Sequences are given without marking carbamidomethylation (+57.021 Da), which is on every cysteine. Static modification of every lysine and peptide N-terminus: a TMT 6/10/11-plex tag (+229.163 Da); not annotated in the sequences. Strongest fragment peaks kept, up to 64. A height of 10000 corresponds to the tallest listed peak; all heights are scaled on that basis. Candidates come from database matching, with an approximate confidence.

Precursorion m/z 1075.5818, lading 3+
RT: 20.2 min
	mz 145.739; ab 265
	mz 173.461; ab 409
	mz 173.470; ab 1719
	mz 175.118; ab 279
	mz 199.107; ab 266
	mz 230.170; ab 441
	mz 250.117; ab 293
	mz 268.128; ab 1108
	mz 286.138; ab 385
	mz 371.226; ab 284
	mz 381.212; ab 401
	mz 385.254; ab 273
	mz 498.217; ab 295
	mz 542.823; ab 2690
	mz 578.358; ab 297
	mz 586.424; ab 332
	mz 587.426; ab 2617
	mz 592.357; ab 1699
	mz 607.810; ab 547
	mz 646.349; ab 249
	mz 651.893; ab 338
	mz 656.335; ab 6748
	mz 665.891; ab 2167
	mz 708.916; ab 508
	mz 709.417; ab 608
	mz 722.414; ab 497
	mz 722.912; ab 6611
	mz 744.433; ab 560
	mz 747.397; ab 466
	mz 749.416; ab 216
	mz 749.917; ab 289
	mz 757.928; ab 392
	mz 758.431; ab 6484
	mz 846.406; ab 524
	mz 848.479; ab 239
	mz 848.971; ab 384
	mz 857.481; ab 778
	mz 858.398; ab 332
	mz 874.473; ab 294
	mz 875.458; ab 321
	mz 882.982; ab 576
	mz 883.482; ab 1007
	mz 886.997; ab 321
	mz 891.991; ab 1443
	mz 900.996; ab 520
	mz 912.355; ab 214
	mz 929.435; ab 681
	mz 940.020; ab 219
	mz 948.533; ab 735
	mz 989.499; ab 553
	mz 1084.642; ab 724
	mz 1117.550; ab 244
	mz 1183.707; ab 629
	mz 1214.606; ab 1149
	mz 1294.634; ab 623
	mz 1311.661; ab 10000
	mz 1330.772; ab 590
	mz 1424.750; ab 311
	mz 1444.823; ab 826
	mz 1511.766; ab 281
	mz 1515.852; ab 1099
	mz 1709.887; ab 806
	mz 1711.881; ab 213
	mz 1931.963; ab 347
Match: KPPSTDVFNAPTSIPPQNQTSSSPLR, probability 99%
Modified residues: only the fixed ones
Formula: C136[13C]8H232N36[15N]2O45
Monoisotopic mass: 3223.7243 Da
Backbone bonds with an ion: 17 of 25
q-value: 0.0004
Protein's organism: Chaetomium thermophilum
Neutral mass: 3223.724 Da
Order not shown by the fragments: P2-D6, P11-T12, P24-L25
Fragment annotation: y1 at 175.12, y3 at 385.25, y6 at 646.35, y7 at 747.40, y8 at 875.46, y9 at 989.50, y10 at 1117.55, y11 at 1214.61, y11++ at 607.81, y12 at 1311.66, y12++ at 656.34, y13 at 1424.75, y14 at 1511.77, y16 at 1709.89, b1 at 587.43, b6 at 1084.64, b6++ at 542.82, b7 at 1183.71, b7++ at 592.36, b8 at 1330.77, b8++ at 665.89, b9 at 1444.82, b9++ at 722.91, b10 at 1515.85, b10++ at 758.43, b12++ at 857.48, b13++ at 901.00, y12-NH3 at 1294.63, b10-NH3++ at 749.92, b12-H2O++ at 848.48, b12-NH3++ at 848.97, b13-H2O++ at 891.99, b14-H2O++ at 948.53, internal-PT at 199.11, internal-PST-H2O at 268.13, internal-PST at 286.14, internal-PPSTD at 498.22, whole tag at 230.17

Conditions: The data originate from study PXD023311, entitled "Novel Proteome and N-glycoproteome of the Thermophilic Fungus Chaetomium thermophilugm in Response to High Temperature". This sample is of Thermochaetoides thermophila origin. The proteins were cleaved with trypsin. Spectra were acquired by HCD fragmentation; the instrument was Q Exactive Plus.